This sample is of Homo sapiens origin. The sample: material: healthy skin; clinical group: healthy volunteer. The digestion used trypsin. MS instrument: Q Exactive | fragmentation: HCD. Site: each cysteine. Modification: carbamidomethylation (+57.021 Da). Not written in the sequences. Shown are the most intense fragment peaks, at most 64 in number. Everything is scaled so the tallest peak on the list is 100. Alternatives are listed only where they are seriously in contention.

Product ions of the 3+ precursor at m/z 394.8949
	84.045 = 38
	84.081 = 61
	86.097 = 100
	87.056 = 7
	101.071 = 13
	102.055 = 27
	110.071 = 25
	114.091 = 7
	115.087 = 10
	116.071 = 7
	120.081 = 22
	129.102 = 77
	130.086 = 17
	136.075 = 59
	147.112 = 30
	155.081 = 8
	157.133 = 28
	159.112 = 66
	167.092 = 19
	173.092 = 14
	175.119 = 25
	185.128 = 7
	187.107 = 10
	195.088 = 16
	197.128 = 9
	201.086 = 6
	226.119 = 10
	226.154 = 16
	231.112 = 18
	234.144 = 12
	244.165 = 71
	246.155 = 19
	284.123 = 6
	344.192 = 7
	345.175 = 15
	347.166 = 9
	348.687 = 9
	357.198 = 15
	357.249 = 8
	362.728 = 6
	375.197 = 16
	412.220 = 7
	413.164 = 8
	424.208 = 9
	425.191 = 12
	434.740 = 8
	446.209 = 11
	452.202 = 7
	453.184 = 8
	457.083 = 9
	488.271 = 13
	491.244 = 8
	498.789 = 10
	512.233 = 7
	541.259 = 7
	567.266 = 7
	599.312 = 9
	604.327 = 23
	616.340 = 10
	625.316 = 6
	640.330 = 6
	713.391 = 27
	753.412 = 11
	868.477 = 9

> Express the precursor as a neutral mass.
1181.663 Da, which is the difference m/z − 1.00728 multiplied by 3.

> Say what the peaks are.
147.112 is y1 +K, 244.165 is y2 +P, 357.249 is y3 +I, 868.477 is y8, 434.740 is y8++, 498.789 is y9++ +K, 187.107 is b2 +SV, 129.102 is y1-H2O, 130.086 is y1-NH3, 226.154 is y2-H2O, 753.412 is y7-H2O, 159.112 is a2, 284.123 is PGE internal, 412.220 is KPGE internal, 413.164 is PGEE internal, 512.233 is PGEEV internal, 625.316 is PGEEVI internal, 84.045 is imm(E-H2O), 84.081 is imm(K-NH3), 86.097 is imm(L/I), 102.055 is imm(E)

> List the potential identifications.
SVKPGEEVIPK, probability 0.99

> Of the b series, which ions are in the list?
b2.

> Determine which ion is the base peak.
Ion: imm(L/I). m/z: 86.097. Corresponds to the immonium ion of leucine or isoleucine.

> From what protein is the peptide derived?
Aldo-keto reductase family 1 member C1 (AKR1C1, Q04828), residues 121 to 131 (not unique: other genes encoding it, 1).